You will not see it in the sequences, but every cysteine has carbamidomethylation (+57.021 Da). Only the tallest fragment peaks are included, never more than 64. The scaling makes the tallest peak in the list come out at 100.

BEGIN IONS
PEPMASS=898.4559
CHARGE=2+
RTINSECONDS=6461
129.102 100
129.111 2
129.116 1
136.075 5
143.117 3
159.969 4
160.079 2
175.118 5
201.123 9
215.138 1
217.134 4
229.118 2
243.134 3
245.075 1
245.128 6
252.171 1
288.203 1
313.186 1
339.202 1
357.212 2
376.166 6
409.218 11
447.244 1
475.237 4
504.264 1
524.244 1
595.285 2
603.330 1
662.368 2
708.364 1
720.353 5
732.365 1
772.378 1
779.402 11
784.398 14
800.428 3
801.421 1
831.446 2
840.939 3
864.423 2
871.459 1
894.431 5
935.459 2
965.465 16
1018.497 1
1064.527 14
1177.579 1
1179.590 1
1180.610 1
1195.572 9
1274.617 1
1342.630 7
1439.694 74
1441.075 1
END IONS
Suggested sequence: DIKPFMVADALADFSR
Probability: 0.99
Precursor mass error: -0.1 ppm; Backbone bonds with an ion: 14 of 15; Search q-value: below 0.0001; Protein: Enterobactin synthase component B (entB, P0ADI5); Protein positions: 168-183; Taxon: Escherichia coli
Ions assigned: 175.12: y1, 409.22: y3, 524.24: y4, 595.29: y5, 708.36: y6, 779.40: y7, 894.43: y8, 965.47: y9, 1064.53: y10, 1195.57: y11, 1342.63: y12, 1439.69: y13, 720.35: y13^2, 784.40: y14^2, 840.94: y15^2, 229.12: b2, 357.21: b3, 732.37: b6, 831.45: b7, 339.20: b3-H2O, 201.12: a2, 217.13: internal-PF-CO, 245.13: internal-PF, 376.17: internal-PFM, 475.24: internal-PFMV, 504.26: internal-KPFM

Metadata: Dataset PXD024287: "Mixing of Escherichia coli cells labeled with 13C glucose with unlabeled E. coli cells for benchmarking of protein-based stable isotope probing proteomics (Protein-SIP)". The sample originates from Escherichia coli. Benchmark for protein-based stable isotope probing (Protein-SIP) algorithms. Escherichia coli was grown to near-complete labeling on M9 glucose in which 1% or 10% of the glucose was single-carbon (13C2) or fully labeled (13C1-6) 13C glucose, in triplicate cultures. Labeled cells were then mixed with unlabeled cells at fixed ratios (50% to 99% unlabeled) to test quantification of partial labeling. Recorded for this sample: strain: K-12; material: cell pellet; medium: M9 minimal medium with glucose. Digestion: trypsin. The peptide ions were fragmented by HCD; the mass spectrometer was Q Exactive Plus.